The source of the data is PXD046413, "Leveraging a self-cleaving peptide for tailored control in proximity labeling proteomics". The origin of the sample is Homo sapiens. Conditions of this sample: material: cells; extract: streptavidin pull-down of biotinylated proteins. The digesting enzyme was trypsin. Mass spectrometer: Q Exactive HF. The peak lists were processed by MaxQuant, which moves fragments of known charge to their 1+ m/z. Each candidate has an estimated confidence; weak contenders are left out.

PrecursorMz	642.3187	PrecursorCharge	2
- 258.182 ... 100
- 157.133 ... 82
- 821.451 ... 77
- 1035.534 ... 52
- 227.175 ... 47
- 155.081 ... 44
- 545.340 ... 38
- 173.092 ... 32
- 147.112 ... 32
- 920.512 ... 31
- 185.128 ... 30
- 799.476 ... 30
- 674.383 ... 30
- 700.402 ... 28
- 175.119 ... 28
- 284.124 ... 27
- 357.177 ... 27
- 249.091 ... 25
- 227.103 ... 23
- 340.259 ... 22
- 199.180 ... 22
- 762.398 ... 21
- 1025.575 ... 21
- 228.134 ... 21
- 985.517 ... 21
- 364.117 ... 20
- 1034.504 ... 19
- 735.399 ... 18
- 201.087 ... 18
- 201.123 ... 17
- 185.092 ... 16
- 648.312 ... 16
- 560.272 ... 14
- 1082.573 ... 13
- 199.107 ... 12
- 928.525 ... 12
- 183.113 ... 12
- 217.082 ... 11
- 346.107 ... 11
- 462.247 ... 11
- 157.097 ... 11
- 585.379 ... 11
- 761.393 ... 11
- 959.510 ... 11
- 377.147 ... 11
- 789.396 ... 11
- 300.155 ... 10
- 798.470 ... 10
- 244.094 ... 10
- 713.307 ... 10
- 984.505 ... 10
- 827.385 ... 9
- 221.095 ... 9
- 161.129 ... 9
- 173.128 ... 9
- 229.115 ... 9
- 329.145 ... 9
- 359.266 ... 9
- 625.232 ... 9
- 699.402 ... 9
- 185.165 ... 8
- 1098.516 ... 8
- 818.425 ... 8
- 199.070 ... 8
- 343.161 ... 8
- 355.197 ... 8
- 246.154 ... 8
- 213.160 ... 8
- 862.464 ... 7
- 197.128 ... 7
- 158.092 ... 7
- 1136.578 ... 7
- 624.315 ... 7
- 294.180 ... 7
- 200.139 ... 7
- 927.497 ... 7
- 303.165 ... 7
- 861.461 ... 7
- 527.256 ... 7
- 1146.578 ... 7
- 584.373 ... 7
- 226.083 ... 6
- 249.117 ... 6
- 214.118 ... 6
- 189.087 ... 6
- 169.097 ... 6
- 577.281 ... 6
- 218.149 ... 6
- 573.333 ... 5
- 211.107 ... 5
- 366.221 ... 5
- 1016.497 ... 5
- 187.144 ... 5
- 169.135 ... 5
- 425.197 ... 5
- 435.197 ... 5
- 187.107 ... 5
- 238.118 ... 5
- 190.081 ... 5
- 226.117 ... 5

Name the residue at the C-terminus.
Arginine, symbol R.

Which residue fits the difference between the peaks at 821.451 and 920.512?
The separation is 99.061, consistent with valine (V) at residue mass 99.068.

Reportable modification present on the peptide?
Yes, the peptide bears oxidation on M1.

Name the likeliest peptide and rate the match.
M[+15.9949]TDVFEGSIIR, 99%

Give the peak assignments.
y1-NH3 (158.092), y1 (175.119), b2-CH4SO (185.092), a2 (221.095), b2 (249.091), b3-H2O (346.107), b3 (364.117), y5 (545.340), y6 (674.383), y7 (821.451), y8 (920.512)

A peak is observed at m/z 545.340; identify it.
Assignment for m/z 545.340: y5, i.e. the last 5 residues (GSIIR), charge 1+.

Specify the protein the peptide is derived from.
Exosome RNA helicase MTR4 (MTREX, P42285), residues 985 to 995.